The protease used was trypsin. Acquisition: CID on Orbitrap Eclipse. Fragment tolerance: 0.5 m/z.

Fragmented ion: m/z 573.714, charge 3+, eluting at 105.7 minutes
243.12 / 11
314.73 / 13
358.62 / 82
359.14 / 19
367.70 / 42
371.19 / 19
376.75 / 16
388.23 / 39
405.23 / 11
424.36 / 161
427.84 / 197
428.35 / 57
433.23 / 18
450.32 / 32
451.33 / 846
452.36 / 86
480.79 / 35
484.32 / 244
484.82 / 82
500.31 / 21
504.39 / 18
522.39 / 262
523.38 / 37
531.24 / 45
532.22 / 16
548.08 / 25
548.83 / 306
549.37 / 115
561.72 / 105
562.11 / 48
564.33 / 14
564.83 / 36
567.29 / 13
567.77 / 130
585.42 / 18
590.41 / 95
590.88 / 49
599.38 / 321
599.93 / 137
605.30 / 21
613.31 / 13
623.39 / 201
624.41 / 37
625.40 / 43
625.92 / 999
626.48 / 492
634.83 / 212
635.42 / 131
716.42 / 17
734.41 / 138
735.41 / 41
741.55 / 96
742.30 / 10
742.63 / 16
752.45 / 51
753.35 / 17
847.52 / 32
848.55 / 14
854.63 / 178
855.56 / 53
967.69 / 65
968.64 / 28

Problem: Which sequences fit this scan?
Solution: [TMTpro]-LIPLLLETAK[TMTpro]
Probability: 0.99

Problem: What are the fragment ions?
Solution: y5-H2O++ at 424.36; b5++ at 427.84; y1+ at 451.33; y1+ isotope at 452.36; y6-H2O++ at 480.79; b6++ at 484.32; y2+ at 522.39; y2+ isotope at 523.38; b7++ at 548.83; parent-H2O+++ at 567.77; b8-H2O++ at 590.41; b8++ at 599.38; y3+ at 623.39; y3+ isotope at 624.41; b9-H2O++ at 625.92; b9++ at 634.83; y4-H2O+ at 734.41; b4+ at 741.55; y4+ at 752.45; y4+ isotope at 753.35; y5-H2O+ at 847.52; y5-H2O+ isotope at 848.55; b5+ at 854.63; b5+ isotope at 855.56; b6+ at 967.69; b6+ isotope at 968.64

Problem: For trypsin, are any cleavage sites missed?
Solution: Zero missed sites.

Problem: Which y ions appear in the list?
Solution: y1, y2, y3 and y4.

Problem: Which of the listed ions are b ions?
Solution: b4, b5, b6, b7, b8 and b9.

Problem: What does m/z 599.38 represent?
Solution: Identity of m/z 599.38: b8++ - the first 8 residues (LIPLLLET), charge 2+.